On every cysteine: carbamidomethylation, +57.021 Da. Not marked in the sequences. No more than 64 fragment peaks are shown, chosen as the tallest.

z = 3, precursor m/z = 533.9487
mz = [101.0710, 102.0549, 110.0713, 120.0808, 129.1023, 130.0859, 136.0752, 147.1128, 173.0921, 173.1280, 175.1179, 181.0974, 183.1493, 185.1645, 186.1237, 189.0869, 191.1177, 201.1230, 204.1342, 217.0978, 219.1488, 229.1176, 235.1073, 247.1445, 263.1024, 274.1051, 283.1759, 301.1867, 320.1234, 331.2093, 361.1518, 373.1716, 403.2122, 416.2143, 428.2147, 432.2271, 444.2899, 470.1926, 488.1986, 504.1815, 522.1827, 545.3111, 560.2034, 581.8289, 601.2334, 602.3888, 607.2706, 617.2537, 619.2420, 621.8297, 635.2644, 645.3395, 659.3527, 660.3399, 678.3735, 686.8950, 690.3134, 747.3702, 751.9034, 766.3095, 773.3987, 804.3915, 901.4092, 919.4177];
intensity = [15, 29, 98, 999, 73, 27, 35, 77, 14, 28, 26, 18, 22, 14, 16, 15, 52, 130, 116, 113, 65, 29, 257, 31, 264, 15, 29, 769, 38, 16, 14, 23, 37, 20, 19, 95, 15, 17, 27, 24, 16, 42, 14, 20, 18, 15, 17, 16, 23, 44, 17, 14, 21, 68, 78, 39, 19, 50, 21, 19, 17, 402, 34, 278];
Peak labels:
102.0549: immonium E
175.1179: y1
403.2122: y3
645.3395: y5
659.3527: b6
773.3987: y7
Proposed sequence: KLWSSGPAGAEIPMR
Reliability: about even
Alternatives: KIWSSGPAGAEIPMR - about even
The sequence fits with Ile and with Leu.
Neutral mass: 1598.824 Da
Likely co-fragmented peptide: FDGSDLMPGK [z=2] - y1 147.1128, y2 204.1342, b2 263.1024, y3 301.1867, b3 320.1234, y4 432.2271, b5 522.1827, y5 545.3111, b6 635.2644, y6 660.3399, y7 747.3702, b7 766.3095, y8 804.3915, y9 919.4177

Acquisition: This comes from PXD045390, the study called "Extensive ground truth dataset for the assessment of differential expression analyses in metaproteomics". Digestion enzyme: trypsin. Data were collected with HCD fragmentation on Orbitrap Exploris 480.